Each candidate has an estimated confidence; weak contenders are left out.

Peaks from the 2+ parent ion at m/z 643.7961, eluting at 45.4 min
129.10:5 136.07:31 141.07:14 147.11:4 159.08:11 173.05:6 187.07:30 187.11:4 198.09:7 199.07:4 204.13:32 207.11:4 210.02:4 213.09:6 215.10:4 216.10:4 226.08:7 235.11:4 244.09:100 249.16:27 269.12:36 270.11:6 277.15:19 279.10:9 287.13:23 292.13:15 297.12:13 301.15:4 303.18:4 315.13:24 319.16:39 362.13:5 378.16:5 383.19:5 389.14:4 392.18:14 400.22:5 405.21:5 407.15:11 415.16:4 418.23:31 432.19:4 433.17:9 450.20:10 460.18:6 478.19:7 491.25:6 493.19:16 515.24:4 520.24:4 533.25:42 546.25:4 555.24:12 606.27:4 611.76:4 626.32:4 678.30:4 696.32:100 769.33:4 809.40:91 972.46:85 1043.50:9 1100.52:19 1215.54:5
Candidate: ADGAYLYDVDGK
Probability correct: 99%
Mass error: -3.9 ppm; Explained intensity: 87%; Bonds covered: 11 of 11; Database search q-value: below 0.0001; Measured neutral mass: 1285.578 Da
Peak labels:
| m/z | ion |
|---|---|
| 129.10 | y1-H2O |
| 136.07 | imm. Y |
| 147.11 | y1 |
| 159.08 | a2 |
| 173.05 | internal DG |
| 187.07 | b2 |
| 187.11 | y2-NH3 |
| 204.13 | y2 |
| 207.11 | internal AY-CO |
| 215.10 | internal DV |
| 216.10 | a3 |
| 226.08 | b3-H2O |
| 235.11 | internal AY |
| 244.09 | b3 |
| 249.16 | internal YL-CO |
| 277.15 | internal YL |
| 279.10 | internal YD |
| 287.13 | a4 |
| 292.13 | internal GAY |
| 297.12 | b4-H2O |
| 301.15 | y3-H2O |
| 315.13 | b4 |
| 319.16 | y3 |
| 378.16 | internal YDV |
| 392.18 | internal LYD |
| 400.22 | y4-H2O |
| 405.21 | internal GAYL |
| 407.15 | internal DGAY |
| 418.23 | y4 |
| 450.20 | a5 |
| 460.18 | b5-H2O |
| 478.19 | b5 |
| 491.25 | internal LYDV |
| 493.19 | internal YDVD |
| 515.24 | y5-H2O |
| 533.25 | y5 |
| 555.24 | internal YLYD |
| 678.30 | y6-H2O |
| 696.32 | y6 |
| 809.40 | y7 |
| 972.46 | y8 |
| 1043.50 | y9 |
| 1100.52 | y10 |
| 1215.54 | y11 |

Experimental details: Digestion protease: trypsin. Instrument: Orbitrap Fusion Lumos; fragmentation: HCD.